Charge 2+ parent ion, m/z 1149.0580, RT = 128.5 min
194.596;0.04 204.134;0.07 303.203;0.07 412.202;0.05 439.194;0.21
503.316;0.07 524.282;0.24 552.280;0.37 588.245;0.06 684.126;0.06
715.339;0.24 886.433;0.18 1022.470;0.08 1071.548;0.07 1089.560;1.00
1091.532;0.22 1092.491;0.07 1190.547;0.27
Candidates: {"VDSHLYSGYSVPPNYDSLVGK": 0.90}
Elemental formula: C104H153N25O34
Calculated mass: 2296.1012 Da
Error: +0.1 ppm
Backbone bonds with an ion: 8 of 20
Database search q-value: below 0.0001
From protein: Biotin carboxylase (accC, P37798)
Location: 367-387
Neutral mass: 2296.101 Da
Order not shown by the fragments: V1-H4, S7-Y9, S10-V11, P12-D16, S17-L18, G20-K21
Ion assignments:
194.596;0.04[none] 204.134;0.07[y2] 303.203;0.07[y3] 412.202;0.05[none] 439.194;0.21[b4]
503.316;0.07[y5] 524.282;0.24[a5] 552.280;0.37[b5] 588.245;0.06[none] 684.126;0.06[none]
715.339;0.24[b6] 886.433;0.18[none] 1022.470;0.08[b9] 1071.548;0.07[y10-H2O] 1089.560;1.00[y10]
1091.532;0.22[none] 1092.491;0.07[none] 1190.547;0.27[b11-H2O]

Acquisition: Species of origin: Pseudomonas aeruginosa PAO1. The sample: material: cells; medium: M9 minimal medium; time: 16 h (mid-log phase). Digestion of the proteins employed trypsin. For these measurements the instrument was Q Exactive.